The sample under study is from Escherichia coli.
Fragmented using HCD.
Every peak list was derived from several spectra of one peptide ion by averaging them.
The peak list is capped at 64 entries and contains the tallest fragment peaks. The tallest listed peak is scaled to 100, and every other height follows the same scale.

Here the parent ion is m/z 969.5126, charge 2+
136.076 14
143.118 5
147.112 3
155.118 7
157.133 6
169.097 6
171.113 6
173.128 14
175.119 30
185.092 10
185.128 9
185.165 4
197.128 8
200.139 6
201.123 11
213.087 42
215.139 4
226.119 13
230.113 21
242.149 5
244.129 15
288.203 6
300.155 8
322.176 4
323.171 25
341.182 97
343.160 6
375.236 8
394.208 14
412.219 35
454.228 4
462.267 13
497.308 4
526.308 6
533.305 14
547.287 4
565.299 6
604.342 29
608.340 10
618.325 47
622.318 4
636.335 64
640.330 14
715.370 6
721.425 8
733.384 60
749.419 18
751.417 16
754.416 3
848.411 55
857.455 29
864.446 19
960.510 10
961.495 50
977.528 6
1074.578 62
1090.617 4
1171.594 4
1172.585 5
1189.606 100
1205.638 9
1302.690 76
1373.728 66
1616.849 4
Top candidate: Q[Gln->pyro-Glu]LPDKAIDLIDEAASSIR, 99%
Modifications: cyclisation to pyroglutamate on Q1
Monoisotopic mass: 1937.0106 Da
Explained intensity: 89%
Bonds covered: 16 of 17
Taxon: Escherichia coli
Order not shown by the fragments: Q1-L2
Marked peaks:
- internal AI-CO, 157.13
- internal SI-CO, 173.13
- y1, 175.12
- internal PD-CO, 185.09
- internal AI, 185.13
- a2, 197.13
- internal KA, 200.14
- internal SI, 201.12
- internal PD, 213.09
- internal AAS, 230.11
- internal DK, 244.13
- y2, 288.20
- internal AID, 300.16
- b3, 322.18
- internal PDK, 341.18
- y3, 375.24
- internal PDKA, 412.22
- y4, 462.27
- y5, 533.31
- b5-H2O, 547.29
- b5, 565.30
- y6, 604.34
- a6, 608.34
- b6-H2O, 618.33
- b6, 636.34
- internal PDKAID, 640.33
- y7-H2O, 715.37
- a7, 721.43
- y7, 733.38
- b7, 749.42
- y14²⁺, 751.42
- y8, 848.41
- y16²⁺, 857.46
- b8, 864.45
- p-H2O²⁺, 960.51
- y9, 961.50
- b9, 977.53
- y10, 1074.58
- b10, 1090.62
- y11-H2O, 1171.59
- y11-NH3, 1172.59
- y11, 1189.61
- b11, 1205.64
- y12, 1302.69
- y13, 1373.73
- y15, 1616.85